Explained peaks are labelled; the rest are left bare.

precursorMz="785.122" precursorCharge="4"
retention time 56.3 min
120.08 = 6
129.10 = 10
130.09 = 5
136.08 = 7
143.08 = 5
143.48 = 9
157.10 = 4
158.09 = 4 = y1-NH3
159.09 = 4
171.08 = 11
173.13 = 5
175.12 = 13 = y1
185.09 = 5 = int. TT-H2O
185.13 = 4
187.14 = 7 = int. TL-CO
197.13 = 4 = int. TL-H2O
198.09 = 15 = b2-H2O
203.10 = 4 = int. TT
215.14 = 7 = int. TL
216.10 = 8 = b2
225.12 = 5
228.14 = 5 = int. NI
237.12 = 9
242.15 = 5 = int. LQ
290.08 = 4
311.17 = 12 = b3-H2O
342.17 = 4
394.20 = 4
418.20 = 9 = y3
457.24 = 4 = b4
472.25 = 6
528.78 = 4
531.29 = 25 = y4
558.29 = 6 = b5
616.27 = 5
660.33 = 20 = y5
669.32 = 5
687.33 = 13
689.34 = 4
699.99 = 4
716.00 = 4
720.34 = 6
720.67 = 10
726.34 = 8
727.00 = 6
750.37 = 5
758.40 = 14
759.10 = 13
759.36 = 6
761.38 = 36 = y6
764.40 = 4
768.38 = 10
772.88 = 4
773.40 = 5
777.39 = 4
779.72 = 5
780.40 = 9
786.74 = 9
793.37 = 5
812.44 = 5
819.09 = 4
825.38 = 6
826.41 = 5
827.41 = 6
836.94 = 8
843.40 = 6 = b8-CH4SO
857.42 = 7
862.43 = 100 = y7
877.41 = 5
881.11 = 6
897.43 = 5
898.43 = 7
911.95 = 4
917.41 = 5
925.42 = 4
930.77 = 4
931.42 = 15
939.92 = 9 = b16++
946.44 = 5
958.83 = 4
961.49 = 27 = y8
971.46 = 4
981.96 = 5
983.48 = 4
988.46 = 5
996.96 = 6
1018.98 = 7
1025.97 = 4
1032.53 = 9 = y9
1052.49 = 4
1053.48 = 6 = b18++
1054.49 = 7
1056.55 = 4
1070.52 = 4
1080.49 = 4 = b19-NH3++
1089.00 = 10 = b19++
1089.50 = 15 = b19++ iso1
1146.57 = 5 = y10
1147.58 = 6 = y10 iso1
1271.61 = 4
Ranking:
1) (cam)-GTLQTM(ox)MAENIRDNTELNAVTTELQDR (55%)
2) (cam)-GTLQTMM(ox)AENIRDNTELNAVTTELQDR (15%)
Localization is not certain.
Observed mass: 3136.459 Da

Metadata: The sample material stems from Caenorhabditis elegans. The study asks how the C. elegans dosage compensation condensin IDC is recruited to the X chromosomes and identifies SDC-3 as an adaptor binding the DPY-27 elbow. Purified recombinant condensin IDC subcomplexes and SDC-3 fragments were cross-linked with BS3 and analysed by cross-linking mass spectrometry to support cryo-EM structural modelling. Experimental condition: treatment: BS3 cross-linking; dose: 0.5 mM BS3; extract: in-gel trypsin digest of cross-linked bands. The proteins had been digested by trypsin. Spectra were acquired on Orbitrap Ascend.